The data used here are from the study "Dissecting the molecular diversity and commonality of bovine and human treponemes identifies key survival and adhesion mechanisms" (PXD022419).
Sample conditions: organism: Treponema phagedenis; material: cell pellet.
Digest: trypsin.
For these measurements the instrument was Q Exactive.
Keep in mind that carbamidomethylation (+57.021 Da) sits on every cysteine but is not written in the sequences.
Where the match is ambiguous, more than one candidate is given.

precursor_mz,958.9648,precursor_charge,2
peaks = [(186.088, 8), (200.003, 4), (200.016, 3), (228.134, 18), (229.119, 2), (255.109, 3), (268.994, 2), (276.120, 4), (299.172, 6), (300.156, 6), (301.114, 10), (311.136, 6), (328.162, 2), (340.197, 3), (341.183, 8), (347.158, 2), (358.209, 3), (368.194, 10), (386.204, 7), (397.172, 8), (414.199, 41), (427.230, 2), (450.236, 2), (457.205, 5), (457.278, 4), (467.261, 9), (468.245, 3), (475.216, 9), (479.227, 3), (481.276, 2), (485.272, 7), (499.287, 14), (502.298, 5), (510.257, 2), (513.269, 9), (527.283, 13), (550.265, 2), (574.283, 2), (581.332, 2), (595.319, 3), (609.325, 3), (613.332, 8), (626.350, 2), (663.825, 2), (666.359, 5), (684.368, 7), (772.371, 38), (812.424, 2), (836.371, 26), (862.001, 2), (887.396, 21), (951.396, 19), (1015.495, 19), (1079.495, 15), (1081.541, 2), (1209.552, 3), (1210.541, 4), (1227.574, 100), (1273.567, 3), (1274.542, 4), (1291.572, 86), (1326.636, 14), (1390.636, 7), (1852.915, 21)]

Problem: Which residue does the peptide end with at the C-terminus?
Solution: Arginine, written R.

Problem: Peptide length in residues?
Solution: The peptide is 17 residues long.

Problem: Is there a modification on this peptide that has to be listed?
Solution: Yes. Reportable: deamidation on N10 and oxidation on M13.

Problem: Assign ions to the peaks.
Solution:
* 836.37 = y7+
* 951.40 = y8+
* 1079.50 = y9+
* 1291.57 = y11+
* 1390.64 = y12+
* 228.13 = b2+
* 299.17 = b3+
* 414.20 = b4+
* 527.28 = b5+
* 626.35 = b6+
* 772.37 = y7-CH4SO+
* 887.40 = y8-CH4SO+
* 1015.50 = y9-CH4SO+
* 1227.57 = y11-CH4SO+
* 1273.57 = y11-H2O+
* 1274.54 = y11-NH3+
* 1326.64 = y12-CH4SO+
* 397.17 = b4-NH3+
* 510.26 = b5-NH3+
* 609.33 = b6-NH3+
* 386.20 = a4+
* 499.29 = a5+
* 300.16 = int ADI
* 301.11 = int NAD
* 341.18 = int PDK

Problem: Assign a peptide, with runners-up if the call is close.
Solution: LNADIVPDKN[+0.9840]GNM[+15.9949]TQNR (99%)